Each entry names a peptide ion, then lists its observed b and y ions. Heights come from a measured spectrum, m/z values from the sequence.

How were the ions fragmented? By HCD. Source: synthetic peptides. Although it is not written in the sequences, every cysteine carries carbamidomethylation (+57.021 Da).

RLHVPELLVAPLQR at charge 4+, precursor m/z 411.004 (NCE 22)
175.119	2	y(1)+
257.161	61	y(4)++
292.679	9	y(5)++
303.178	9	y(2)+
366.711	8	b(6)++
407.251	2	b(3)+
409.252	7	b(11)+++
416.262	16	y(3)+
423.253	70	b(7)++
479.795	100	b(8)++
506.320	7	b(4)+
513.314	83	y(4)+
529.329	31	b(9)++
564.848	7	b(10)++
584.352	14	y(5)+
683.420	3	y(6)+
732.415	2	b(6)+
845.499	13	b(7)+
958.583	12	b(8)+

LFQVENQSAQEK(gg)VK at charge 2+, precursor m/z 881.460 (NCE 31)
147.113	14	y(1)+
246.181	15	y(2)+
261.160	35	b(2)+
389.218	100	b(3)+
488.319	25	y(3)+
573.299	2	y(9)++
617.362	28	y(4)+
637.820	2	y(10)++
687.355	3	y(11)++
731.372	6	b(6)+
745.420	20	y(5)+
751.384	9	y(12)++
808.407	2	b(13)++
816.457	32	y(6)+
824.918	7	y(13)++
859.431	6	b(7)+
903.489	70	y(7)+
946.463	2	b(8)+
1017.500	2	b(9)+
1031.548	22	y(8)+
1145.591	51	y(9)+
1274.634	64	y(10)+
1373.702	36	y(11)+
1501.760	5	y(12)+

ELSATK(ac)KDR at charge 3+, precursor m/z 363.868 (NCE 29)
175.119	31	y(1)+
290.146	16	y(2)+
294.677	22	y(4)++
345.201	75	y(5)++
380.719	46	y(6)++
418.241	39	y(3)+
424.235	100	y(7)++
480.777	1	y(8)++
588.346	35	y(4)+
672.356	1	b(6)+
689.394	48	y(5)+
760.431	6	y(6)+
847.463	1	y(7)+

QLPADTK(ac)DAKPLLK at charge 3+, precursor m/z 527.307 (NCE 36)
147.113	42	y(1)+
242.150	23	b(2)+
260.197	34	y(2)+
335.237	7	y(6)++
373.281	5	y(3)+
392.750	2	y(7)++
470.334	100	y(4)+
477.803	11	y(8)++
528.327	24	y(9)++
585.840	27	y(10)++
598.429	16	y(5)+
621.359	42	y(11)++
669.466	28	y(6)+
669.885	94	y(12)++
784.493	46	y(7)+
954.598	19	y(8)+
1055.646	14	y(9)+
1170.673	19	y(10)+
1241.710	15	y(11)+

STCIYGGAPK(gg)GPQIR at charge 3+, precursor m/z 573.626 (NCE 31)
175.119	4	y(1)+
189.087	9	b(2)+
257.161	1	y(4)++
288.203	1	y(2)+
406.741	1	y(6)++
455.267	100	y(7)++
462.202	2	b(4)+
490.785	6	y(8)++
513.314	8	y(4)+
519.296	2	y(9)++
547.807	5	y(10)++
570.336	28	y(5)+
629.339	15	y(11)++
685.881	3	y(12)++
765.896	4	y(13)++
812.474	6	y(6)+
909.526	31	y(7)+
980.564	2	y(8)+
1037.585	3	y(9)+
1094.607	9	y(10)+
1257.670	6	y(11)+

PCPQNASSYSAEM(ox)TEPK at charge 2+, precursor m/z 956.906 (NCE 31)
147.113	2	y(1)+
244.166	61	y(2)+
258.091	100	b(2)+
373.208	2	y(3)+
474.256	3	y(4)+
483.202	11	b(4)+
597.245	4	b(5)+
621.291	10	y(5)+
623.269	2	y(11)++
668.282	13	b(6)+
755.314	3	b(7)+
821.371	4	y(7)+
828.365	81	y(15)++
908.403	27	y(8)+
1071.466	15	y(9)+
1158.498	13	y(10)+
1245.530	33	y(11)+
1316.568	15	y(12)+
1430.610	13	y(13)+
1655.722	13	y(15)+

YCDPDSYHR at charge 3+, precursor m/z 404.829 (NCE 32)
156.593	6	y(2)++
175.119	48	y(1)+
238.124	5	y(3)++
281.640	10	y(4)++
312.178	48	y(2)+
324.101	9	b(2)+
339.154	6	y(5)++
387.680	80	y(6)++
439.128	15	b(3)+
445.194	8	y(7)++
475.241	27	y(3)+
525.209	1	y(8)++
536.181	1	b(4)+
562.273	100	y(4)+
677.300	73	y(5)+
738.240	1	b(6)+
774.353	84	y(6)+
889.380	4	y(7)+

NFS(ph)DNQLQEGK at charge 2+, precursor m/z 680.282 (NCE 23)
147.113	6	y(1)+
204.134	46	y(2)+
262.119	51	b(2)+
333.177	51	y(3)+
429.117	9	b(3)+
461.235	51	y(4)+
544.144	5	b(4)+
658.187	6	b(5)+
702.378	16	y(6)+
786.245	13	b(6)+
816.421	26	y(7)+
899.329	13	b(7)+
931.448	36	y(8)+
1027.388	14	b(8)+
1098.446	100	y(9)+
1156.431	9	b(9)+
1213.452	4	b(10)+

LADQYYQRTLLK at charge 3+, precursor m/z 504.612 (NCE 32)
147.113	35	y(1)+
185.128	29	b(2)+
187.144	1	y(3)++
260.197	23	y(2)+
300.155	4	b(3)+
373.281	3	y(3)+
379.748	2	y(6)++
428.214	1	b(4)+
461.279	9	y(7)++
474.329	3	y(4)+
542.811	19	y(8)++
570.278	2	b(9)++
606.840	38	y(9)++
630.430	7	y(5)+
664.354	84	y(10)++
699.872	100	y(11)++
758.488	12	y(6)+
921.552	23	y(7)+
1084.615	20	y(8)+
1139.548	9	b(9)+
1212.674	1	y(9)+
1252.632	8	b(10)+

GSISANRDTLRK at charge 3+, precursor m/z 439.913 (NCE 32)
145.061	4	b(2)+
451.762	2	y(7)++
487.281	13	y(8)++
517.346	3	y(4)+
530.797	100	y(9)++
587.339	24	y(10)++
632.373	1	y(5)+

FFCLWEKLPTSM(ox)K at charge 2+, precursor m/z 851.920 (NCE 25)
147.113	4	y(1)+
294.148	16	y(2)+
295.144	22	b(2)+
381.180	12	y(3)+
455.175	57	b(3)+
568.259	19	b(4)+
579.281	100	y(5)+
624.836	4	y(10)++
692.365	32	y(6)+
704.852	73	y(11)++
705.350	44	b(11)++
754.338	15	b(5)+
778.386	21	y(12)++
778.867	12	b(12)++
883.381	28	b(6)+
949.502	38	y(8)+
1011.476	9	b(7)+
1124.560	63	b(8)+
1135.582	53	y(9)+
1248.666	18	y(10)+
1408.696	4	y(11)+
1409.692	11	b(11)+

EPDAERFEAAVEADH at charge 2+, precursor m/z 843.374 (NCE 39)
156.077	100	y(1)+
271.104	31	y(2)+
342.141	11	y(3)+
413.167	2	b(4)+
471.183	6	y(4)+
570.252	2	y(5)+
698.310	3	b(6)+
845.379	3	b(7)+
974.421	5	b(8)+
988.437	1	y(9)+
1045.458	3	b(9)+
1116.496	8	b(10)+
1215.564	7	b(11)+
1344.607	7	b(12)+
1415.644	2	b(13)+
1459.645	1	y(13)+
1530.671	7	b(14)+

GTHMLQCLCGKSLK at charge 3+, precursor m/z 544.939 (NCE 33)
147.113	34	y(1)+
159.076	6	b(2)+
260.197	6	y(2)+
266.676	3	y(5)++
296.135	32	b(3)+
334.663	13	b(6)++
346.692	12	y(6)++
347.229	19	y(3)+
403.234	12	y(7)++
414.678	14	b(7)++
427.176	22	b(4)+
471.220	3	b(8)++
475.324	6	y(4)+
483.249	9	y(8)++
532.345	46	y(5)+
547.278	11	y(9)++
603.820	15	y(10)++
668.318	29	b(6)+
669.341	29	y(11)++
687.310	6	b(12)++
692.376	100	y(6)+
737.870	15	y(12)++
743.852	2	b(13)++
805.460	33	y(7)+
828.349	22	b(7)+
941.433	6	b(8)+
965.491	20	y(8)+
1093.549	4	y(9)+
1101.464	2	b(9)+
1206.633	2	y(10)+

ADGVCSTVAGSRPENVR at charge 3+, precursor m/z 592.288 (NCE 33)
175.119	3	y(1)+
187.071	6	b(2)+
244.093	12	b(3)+
343.161	2	b(4)+
388.230	2	y(3)+
457.744	3	y(8)++
493.262	7	y(9)++
542.797	6	y(10)++
593.320	10	y(11)++
614.326	4	y(5)+
636.836	39	y(12)++
716.852	100	y(13)++
766.386	6	y(14)++
794.897	15	y(15)++
852.410	4	y(16)++